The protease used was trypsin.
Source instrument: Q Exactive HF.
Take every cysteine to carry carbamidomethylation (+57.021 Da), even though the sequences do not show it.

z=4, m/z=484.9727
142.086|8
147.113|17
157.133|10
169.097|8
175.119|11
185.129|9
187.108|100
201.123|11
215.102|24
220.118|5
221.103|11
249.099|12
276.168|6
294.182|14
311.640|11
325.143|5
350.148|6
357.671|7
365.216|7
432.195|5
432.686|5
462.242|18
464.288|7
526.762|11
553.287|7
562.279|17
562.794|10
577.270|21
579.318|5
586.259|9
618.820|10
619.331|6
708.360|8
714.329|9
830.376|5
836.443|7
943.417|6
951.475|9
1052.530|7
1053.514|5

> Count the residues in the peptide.
Number of residues: 15.

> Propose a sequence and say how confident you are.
{"QHTYHVDINDHDWTR": "confident"}

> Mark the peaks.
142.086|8 [?]
147.113|17 [?]
157.133|10 [?]
169.097|8 [?]
175.119|11 [y_1]
185.129|9 [?]
187.108|100 [?]
201.123|11 [?]
215.102|24 [?]
220.118|5 [?]
221.103|11 [?]
249.099|12 [b_2-NH3]
276.168|6 [y_2]
294.182|14 [?]
311.640|11 [?]
325.143|5 [b_5-H2O^2+]
350.148|6 [b_3-NH3]
357.671|7 [y_5^2+]
365.216|7 [?]
432.195|5 [b_7-H2O^2+]
432.686|5 [b_7-NH3^2+]
462.242|18 [y_3]
464.288|7 [?]
526.762|11 [?]
553.287|7 [?]
562.279|17 [?]
562.794|10 [?]
577.270|21 [y_4]
579.318|5 [?]
586.259|9 [y_9^2+]
618.820|10 [?]
619.331|6 [?]
708.360|8 [?]
714.329|9 [y_5]
830.376|5 [?]
836.443|7 [?]
943.417|6 [y_7]
951.475|9 [?]
1052.530|7 [?]
1053.514|5 [?]

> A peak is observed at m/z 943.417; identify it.
m/z 943.417 is identified as y_7, representing the last 7 residues (NDHDWTR), charge 1+.

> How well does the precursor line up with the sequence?
m/z calculated: 484.9726. Resulting error: +0.2 ppm.

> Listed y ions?
y1, y2, y3, y4, y5, y7 and y9.